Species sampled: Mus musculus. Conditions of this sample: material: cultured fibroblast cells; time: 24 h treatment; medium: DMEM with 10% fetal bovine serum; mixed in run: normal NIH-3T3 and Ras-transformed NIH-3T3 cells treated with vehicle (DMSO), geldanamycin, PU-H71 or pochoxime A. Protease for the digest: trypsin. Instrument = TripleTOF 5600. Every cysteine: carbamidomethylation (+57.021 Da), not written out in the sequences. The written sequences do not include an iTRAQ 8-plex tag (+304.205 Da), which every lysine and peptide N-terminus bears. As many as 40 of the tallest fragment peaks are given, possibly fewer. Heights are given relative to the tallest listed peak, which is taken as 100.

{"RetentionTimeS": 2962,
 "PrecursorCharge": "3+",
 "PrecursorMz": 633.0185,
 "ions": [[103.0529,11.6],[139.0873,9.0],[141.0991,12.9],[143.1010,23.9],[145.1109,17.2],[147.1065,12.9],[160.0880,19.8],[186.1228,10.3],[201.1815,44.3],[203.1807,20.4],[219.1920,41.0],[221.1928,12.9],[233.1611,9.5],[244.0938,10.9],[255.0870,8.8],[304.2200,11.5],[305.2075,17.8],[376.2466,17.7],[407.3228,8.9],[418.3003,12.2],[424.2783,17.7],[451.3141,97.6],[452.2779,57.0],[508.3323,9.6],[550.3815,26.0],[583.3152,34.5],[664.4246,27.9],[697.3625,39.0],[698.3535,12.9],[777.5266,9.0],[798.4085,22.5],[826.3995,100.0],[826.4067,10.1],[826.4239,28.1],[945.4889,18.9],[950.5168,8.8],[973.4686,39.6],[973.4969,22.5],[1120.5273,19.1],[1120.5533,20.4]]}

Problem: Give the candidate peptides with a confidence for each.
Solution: FMNEFFLNVK
How sure: 99%

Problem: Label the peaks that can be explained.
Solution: 451.3141 y1 | 550.3815 y2 | 664.4246 y3 | 452.2779 b1 | 583.3152 b2 | 697.3625 b3 | 826.4067 b4 | 973.4686 b5 | 1120.5533 b6 | 424.2783 a1 | 798.4085 a4